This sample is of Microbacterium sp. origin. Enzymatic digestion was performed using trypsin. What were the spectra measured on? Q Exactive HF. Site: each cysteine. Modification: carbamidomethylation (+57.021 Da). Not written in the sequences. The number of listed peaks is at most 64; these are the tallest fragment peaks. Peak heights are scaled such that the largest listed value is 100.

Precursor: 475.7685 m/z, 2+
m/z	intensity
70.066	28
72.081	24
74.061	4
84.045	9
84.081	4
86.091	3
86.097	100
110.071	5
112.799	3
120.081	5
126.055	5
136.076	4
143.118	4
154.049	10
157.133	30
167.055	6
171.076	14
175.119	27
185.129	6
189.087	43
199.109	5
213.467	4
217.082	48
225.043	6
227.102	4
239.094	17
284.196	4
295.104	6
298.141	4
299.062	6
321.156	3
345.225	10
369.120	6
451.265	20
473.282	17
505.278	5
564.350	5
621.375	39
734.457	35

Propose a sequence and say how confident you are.
1) SELGILYR: very high

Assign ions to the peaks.
175.119,y1 +R
451.265,y3 +LY
564.350,y4 +I
621.375,y5 +G
734.457,y6 +L
217.082,b2 +SE
321.156,y2-NH3
189.087,a2
284.196,internal-LGI
84.045,immonium E-H2O
86.097,immonium L/I
136.076,immonium Y